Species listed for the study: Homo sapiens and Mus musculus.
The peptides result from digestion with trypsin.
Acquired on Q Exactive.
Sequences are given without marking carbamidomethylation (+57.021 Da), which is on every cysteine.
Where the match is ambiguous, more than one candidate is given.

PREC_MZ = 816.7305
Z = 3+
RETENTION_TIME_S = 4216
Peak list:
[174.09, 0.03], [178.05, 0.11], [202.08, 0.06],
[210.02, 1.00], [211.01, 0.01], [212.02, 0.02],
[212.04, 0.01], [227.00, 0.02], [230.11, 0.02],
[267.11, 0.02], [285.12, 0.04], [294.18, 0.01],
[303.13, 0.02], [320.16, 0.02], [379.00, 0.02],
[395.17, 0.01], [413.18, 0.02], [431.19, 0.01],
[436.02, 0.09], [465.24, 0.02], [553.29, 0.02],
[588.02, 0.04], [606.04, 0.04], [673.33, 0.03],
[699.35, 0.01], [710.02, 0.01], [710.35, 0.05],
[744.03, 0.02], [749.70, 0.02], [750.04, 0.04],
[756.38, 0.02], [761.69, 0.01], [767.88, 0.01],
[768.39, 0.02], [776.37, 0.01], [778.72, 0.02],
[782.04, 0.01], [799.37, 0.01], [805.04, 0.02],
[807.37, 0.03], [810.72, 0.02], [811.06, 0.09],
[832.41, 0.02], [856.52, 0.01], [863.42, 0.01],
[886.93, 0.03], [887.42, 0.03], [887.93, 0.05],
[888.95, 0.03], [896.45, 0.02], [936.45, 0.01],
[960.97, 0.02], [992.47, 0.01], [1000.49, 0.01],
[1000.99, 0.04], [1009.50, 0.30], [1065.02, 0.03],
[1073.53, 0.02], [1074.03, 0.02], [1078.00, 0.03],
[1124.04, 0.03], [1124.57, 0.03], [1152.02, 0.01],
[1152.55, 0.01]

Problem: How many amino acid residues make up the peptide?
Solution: The peptide has 21 residues.

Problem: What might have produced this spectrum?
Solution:
1. NSTQPEKESNLDRLNEQGNFK (firm)

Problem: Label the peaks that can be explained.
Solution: 174.09 a2, 202.08 b2, 285.12 b3-H2O, 294.18 y2, 303.13 b3, 413.18 b4-H2O, 431.19 b4, 465.24 y4, 553.29 y9++, 749.70 y19+++, 750.04 y19+++ isotope, 767.88 y13++, 768.39 y13++ isotope, 778.72 y20+++, 810.72 parent-H2O+++, 811.06 parent-NH3+++, 832.41 y14++, 896.45 y15++, 960.97 y16++, 992.47 b17++, 1000.49 y17-H2O++, 1000.99 y17-NH3++, 1009.50 y17++, 1065.02 y18-NH3++, 1073.53 y18++, 1074.03 y18++ isotope, 1078.00 b19++